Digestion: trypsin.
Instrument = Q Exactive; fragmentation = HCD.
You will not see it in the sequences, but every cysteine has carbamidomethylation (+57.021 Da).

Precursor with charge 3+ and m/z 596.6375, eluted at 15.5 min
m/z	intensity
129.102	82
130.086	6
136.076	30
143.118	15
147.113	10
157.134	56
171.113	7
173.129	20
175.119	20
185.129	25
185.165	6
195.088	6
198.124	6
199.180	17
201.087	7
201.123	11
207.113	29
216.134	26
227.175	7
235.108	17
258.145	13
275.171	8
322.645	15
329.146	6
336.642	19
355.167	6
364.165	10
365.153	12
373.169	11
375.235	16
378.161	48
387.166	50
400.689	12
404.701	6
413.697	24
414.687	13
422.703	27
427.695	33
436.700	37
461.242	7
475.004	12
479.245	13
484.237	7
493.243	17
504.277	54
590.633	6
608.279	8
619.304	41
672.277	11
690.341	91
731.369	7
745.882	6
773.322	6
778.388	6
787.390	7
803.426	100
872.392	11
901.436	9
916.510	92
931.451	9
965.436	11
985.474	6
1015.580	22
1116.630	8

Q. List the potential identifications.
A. SKM[+15.9949]N[+0.9840]GHTVILADESLR, probability 0.90

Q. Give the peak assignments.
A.
internal-LA-CO 157.134
internal-TV-CO 173.129
y1 175.119
internal-LA 185.129
internal-GH 195.088
b2-H2O 198.124
internal-IL-CO 199.180
internal-TV 201.123
b2 216.134
internal-IL 227.175
b6++ 336.642
y3 375.235
b7-H2O++ 378.161
b7++ 387.166
b8-H2O++ 427.695
b8++ 436.700
b9-H2O++ 484.237
b9++ 493.243
y4 504.277
parent-H2O+++ 590.633
b6-CH4SO 608.279
y5 619.304
b6 672.277
y6 690.341
b7 773.322
y7 803.426
b8 872.392
y8 916.510
b9 985.474
y9 1015.580
y10 1116.630

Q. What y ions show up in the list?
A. y1, y3, y4, y5, y6, y7, y8, y9 and y10.